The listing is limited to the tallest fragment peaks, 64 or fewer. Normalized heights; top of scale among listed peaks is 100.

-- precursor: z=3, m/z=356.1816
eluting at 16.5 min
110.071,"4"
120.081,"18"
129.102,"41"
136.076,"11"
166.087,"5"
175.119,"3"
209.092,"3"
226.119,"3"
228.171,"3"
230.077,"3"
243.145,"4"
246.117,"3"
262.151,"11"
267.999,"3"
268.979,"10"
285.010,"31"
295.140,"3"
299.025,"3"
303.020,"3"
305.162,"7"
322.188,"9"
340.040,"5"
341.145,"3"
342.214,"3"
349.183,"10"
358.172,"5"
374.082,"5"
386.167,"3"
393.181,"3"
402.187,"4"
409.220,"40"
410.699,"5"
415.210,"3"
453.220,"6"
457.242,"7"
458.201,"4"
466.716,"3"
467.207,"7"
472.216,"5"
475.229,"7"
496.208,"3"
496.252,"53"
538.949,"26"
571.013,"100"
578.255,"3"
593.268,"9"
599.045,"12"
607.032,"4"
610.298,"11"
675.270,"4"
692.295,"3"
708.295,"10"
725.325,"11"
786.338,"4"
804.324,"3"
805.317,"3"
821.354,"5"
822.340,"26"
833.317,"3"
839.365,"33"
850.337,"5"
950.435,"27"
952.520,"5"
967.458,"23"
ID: VKNDNSSRF [confident]
Mods: none
Formula: C44H71N15O16
Cleavages seen: 8 of 8
Order taken from the database: none
Peak identities: immonium F 120.081 | y1 166.087 | b2 228.171 | internal-ND 230.077 | internal-KN 243.145 | y2-NH3 305.162 | y2 322.188 | b3 342.214 | internal-KND 358.172 | y3 409.220 | b4 457.242 | internal-KNDN 472.216 | y8-H2O 2+ 475.229 | y4 496.252 | y5-NH3 593.268 | y5 610.298 | y6-NH3 708.295 | y6 725.325 | y7-H2O 821.354 | y7-NH3 822.340 | y7 839.365 | y8-NH3 950.435 | y8 967.458

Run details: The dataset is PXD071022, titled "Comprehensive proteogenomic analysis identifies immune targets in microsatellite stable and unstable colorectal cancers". The sample under study is from Homo sapiens. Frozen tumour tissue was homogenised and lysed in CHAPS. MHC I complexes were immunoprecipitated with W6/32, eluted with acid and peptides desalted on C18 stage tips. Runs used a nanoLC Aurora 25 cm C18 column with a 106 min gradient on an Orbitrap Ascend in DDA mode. Recorded for this sample: material: primary tumor tissue (colon); clinical group: colorectal adenocarcinoma; extract: HLA class I peptides (W6/32 immunoprecipitation). No protease digestion was performed before the peptides were measured. Mass spectrometer used: Orbitrap Ascend.